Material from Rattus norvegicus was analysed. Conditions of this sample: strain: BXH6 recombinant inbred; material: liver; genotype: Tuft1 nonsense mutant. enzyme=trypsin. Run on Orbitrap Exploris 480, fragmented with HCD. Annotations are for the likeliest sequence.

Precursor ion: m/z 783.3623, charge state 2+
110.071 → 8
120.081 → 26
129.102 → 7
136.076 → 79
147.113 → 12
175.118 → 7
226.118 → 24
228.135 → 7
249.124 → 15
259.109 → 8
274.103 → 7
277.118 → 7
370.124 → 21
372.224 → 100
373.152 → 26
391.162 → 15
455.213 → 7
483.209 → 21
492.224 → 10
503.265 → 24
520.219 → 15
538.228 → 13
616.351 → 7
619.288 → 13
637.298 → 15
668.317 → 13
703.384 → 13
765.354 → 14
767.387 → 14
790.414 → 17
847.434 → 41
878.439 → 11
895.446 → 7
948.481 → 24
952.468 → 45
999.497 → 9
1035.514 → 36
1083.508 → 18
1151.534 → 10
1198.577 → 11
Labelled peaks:
y1	175.118
y5	668.317
y6	767.387
y7	895.446
y8	952.468
y9	1083.508
b3	370.124
b4	483.209
a4	455.213
immonium F	120.081
Interpretation: [Gln->pyro-Glu]-QEELMGQVNTFMR
How sure: 99%
Other contenders: none in contention
Mods: cyclisation to pyroglutamate on the N-terminus; Calculated monoisotopic mass: 1564.7014 Da; Error: +5.5 ppm; Bond coverage: 7 of 12; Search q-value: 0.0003; Protein: Deoxyguanosine kinase (Dguok, A0A0G2K478); Organism: Rattus norvegicus; Measured neutral mass: 1564.710 Da; Stretches of unproven order: Q1-E3, N9-M12